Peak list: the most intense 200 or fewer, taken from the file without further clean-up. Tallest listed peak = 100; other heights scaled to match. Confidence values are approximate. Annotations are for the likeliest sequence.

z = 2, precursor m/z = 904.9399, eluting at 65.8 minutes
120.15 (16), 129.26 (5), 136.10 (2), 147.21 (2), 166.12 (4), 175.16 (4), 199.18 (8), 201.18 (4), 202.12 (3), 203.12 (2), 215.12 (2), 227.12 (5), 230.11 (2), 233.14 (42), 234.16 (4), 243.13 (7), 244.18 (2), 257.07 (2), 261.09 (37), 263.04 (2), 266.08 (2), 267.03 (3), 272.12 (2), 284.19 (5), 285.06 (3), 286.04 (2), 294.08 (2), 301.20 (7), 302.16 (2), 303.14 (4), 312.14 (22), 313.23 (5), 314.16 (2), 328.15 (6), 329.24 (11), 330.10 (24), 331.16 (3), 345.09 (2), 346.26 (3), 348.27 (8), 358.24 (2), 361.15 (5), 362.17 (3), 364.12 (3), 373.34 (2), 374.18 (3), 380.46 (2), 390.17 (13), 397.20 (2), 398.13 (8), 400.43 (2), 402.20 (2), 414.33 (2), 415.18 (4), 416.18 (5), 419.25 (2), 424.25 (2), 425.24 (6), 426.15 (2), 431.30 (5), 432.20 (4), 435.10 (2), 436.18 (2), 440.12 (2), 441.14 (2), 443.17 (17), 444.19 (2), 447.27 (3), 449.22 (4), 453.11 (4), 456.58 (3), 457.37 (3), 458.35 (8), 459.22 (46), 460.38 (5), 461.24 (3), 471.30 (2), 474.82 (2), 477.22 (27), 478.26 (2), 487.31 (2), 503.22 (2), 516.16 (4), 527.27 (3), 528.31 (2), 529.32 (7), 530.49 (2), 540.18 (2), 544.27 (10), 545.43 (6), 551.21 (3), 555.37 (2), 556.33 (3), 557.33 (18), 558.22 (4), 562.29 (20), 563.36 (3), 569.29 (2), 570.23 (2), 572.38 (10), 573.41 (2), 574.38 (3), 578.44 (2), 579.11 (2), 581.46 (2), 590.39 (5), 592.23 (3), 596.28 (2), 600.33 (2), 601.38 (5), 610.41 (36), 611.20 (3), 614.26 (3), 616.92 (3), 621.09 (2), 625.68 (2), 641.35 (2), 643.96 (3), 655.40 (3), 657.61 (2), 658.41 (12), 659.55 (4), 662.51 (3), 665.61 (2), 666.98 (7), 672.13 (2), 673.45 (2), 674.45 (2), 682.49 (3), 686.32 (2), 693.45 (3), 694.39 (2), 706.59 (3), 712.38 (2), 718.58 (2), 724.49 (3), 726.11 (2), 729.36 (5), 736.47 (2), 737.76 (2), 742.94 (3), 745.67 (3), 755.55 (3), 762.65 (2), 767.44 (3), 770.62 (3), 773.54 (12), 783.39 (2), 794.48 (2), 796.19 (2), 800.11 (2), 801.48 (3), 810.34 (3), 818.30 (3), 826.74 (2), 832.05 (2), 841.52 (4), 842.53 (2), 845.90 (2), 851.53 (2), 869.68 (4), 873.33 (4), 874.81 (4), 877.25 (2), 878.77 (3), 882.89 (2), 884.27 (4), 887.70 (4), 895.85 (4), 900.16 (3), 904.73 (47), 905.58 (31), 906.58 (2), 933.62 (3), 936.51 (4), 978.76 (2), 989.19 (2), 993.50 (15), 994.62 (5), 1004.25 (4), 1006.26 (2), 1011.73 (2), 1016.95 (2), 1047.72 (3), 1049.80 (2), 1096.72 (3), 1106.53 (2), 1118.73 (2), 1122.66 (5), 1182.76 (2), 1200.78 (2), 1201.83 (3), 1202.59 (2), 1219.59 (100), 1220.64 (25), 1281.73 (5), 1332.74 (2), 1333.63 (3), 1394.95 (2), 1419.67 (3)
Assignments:
m/z 175.16: y1
m/z 361.15: y3
m/z 557.33: y5
m/z 658.41: y6
m/z 773.54: y7
m/z 936.51: y8
m/z 993.50: y9
m/z 1219.59: y11
m/z 610.41: y11(2+)
m/z 1419.67: y13
m/z 261.09: b2
m/z 390.17: b3
m/z 477.22: b4
m/z 590.39: b5
m/z 443.17: y4-NH3
m/z 243.13: b2-H2O
m/z 459.22: b4-H2O
m/z 572.38: b5-H2O
m/z 233.14: a2
m/z 449.22: a4
m/z 136.10: immonium Y
m/z 444.19: y4-NH3+i
m/z 478.26: b4+i
m/z 558.22: y5+i
m/z 573.41: b5-H2O+i
m/z 659.55: y6+i
m/z 994.62: y9+i
m/z 1220.64: y11+i
First choice: FIESLPEGYDTPVGER - secure, 99%
Modified residues: none; Calculated monoisotopic mass: 1807.8628 Da; Backbone bonds with an ion: 11 of 15; Precursor neutral mass: 1807.865 Da; Order not fixed by the main ion series: F1-I2, P6-E7, P12-V13, G14-E15

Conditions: Origin (species): Methylorubrum extorquens PA1. The peptides result from digestion with trypsin. The spectra come from Orbitrap Fusion, and fragmentation was by HCD. The fragment scans are low resolution (about ±0.5 m/z).